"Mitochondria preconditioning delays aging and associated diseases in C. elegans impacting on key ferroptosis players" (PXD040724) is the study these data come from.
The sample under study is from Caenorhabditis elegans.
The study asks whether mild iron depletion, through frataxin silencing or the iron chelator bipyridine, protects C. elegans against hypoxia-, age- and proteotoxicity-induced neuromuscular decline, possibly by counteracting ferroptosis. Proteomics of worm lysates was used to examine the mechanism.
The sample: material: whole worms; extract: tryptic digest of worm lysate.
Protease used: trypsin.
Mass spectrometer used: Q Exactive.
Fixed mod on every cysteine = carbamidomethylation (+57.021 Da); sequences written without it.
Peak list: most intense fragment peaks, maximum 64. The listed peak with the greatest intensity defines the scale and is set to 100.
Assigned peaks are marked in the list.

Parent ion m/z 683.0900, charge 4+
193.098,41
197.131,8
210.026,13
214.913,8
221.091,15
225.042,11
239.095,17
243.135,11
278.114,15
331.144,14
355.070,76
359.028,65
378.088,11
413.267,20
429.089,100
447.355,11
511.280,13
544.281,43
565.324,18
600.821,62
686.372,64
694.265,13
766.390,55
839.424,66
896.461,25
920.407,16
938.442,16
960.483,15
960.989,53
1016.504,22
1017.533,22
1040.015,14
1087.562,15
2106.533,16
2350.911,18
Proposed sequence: unidentified
Precursor neutral mass: 2728.331 Da